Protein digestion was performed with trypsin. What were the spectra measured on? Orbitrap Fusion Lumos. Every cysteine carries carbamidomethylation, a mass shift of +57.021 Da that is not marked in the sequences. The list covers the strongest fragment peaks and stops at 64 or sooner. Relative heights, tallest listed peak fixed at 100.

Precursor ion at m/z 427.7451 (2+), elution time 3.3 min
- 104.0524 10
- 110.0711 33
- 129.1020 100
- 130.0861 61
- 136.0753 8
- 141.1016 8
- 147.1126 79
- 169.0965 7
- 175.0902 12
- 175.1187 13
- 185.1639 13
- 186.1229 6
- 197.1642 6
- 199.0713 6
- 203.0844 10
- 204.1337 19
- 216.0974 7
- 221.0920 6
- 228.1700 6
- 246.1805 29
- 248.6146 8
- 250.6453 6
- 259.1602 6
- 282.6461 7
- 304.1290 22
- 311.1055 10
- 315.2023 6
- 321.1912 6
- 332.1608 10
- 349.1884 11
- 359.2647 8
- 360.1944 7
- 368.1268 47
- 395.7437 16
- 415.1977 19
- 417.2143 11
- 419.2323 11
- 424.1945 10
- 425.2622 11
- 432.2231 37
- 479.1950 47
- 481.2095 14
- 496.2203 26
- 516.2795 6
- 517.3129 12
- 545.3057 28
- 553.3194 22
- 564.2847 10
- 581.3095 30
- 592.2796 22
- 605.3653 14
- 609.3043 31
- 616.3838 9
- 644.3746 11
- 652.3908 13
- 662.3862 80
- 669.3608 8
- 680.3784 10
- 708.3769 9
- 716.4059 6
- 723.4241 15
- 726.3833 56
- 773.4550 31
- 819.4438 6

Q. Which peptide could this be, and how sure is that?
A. KGYM[Oxidation]IVK, probability 0.99

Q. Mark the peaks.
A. y1 147.11; y2 246.18; y3 359.26; y5 669.36; y6 726.38; b2 186.12; b3 349.19; b4 496.22; b4++ 248.61; b5 609.30; b6 708.38; y1-H2O 129.10; y1-NH3 130.09; y2-H2O 228.17; y5-CH4SO 605.37; y6-CH4SO 662.39; b2-NH3 169.10; b3-NH3 332.16; b4-CH4SO 432.22; b4-NH3 479.20; b5-CH4SO 545.31; b5-NH3 592.28; b6-CH4SO 644.37; a3 321.19; a5 581.31; a6 680.38; p-CH4SO++ 395.74; p-NH3++ 419.23; internal M[Oxidation]IV 360.19; internal GYM[Oxidation] 368.13; internal GYM[Oxidation]I 481.21; imm M 104.05; imm Y 136.08

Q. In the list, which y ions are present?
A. y1, y2, y3, y5 and y6.

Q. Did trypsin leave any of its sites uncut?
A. 1, after K1.

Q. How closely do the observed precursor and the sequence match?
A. Referenced to the computed m/z of 427.7439, the error is +2.9 ppm.

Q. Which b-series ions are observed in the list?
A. b2, b3, b4, b5 and b6.